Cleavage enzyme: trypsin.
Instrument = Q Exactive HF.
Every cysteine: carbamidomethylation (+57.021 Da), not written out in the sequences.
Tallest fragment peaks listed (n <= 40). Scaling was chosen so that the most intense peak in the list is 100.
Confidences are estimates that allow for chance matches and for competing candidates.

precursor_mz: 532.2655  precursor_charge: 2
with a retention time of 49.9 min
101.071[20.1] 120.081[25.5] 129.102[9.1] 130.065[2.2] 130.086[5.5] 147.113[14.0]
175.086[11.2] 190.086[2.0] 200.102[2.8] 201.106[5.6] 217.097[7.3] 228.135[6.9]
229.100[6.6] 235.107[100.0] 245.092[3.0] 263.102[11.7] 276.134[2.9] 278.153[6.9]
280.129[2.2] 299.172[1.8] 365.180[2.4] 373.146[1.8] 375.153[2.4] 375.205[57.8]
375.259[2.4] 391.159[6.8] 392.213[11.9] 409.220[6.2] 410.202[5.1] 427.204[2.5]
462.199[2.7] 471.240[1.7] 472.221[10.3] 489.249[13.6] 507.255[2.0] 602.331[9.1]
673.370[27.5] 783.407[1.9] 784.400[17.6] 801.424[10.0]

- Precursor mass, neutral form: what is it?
  Taking the proton mass 1.00728 off the m/z and then multiplying by 2 gives 1062.516 Da.

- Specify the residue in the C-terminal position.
  Lysine, written K.

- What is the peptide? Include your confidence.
  DFQALNPMK
Match probability: 99%

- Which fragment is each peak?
  147.113: y1, 278.153: y2, 375.205: y3, 489.249: y4, 602.331: y5, 673.370: y6, 801.424: y7, 263.102: b2, 391.159: b3, 462.199: b4, 129.102: y1-H2O, 130.086: y1-NH3, 471.240: y4-H2O, 472.221: y4-NH3, 784.400: y7-NH3, 245.092: b2-H2O, 373.146: b3-H2O, 235.107: a2, 200.102: QA internal, 201.106: PM-CO internal, 228.135: LN internal, 229.100: PM internal, 276.134: FQ internal, 299.172: ALN internal, 101.071: imm(Q), 120.081: imm(F)

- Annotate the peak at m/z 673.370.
  What appears at m/z 673.370 is y6, namely the last 6 residues (ALNPMK), charge 1+.

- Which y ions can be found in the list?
  y1, y2, y3, y4, y5, y6 and y7.

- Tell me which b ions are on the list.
  b2, b3 and b4.

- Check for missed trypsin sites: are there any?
  Zero missed sites.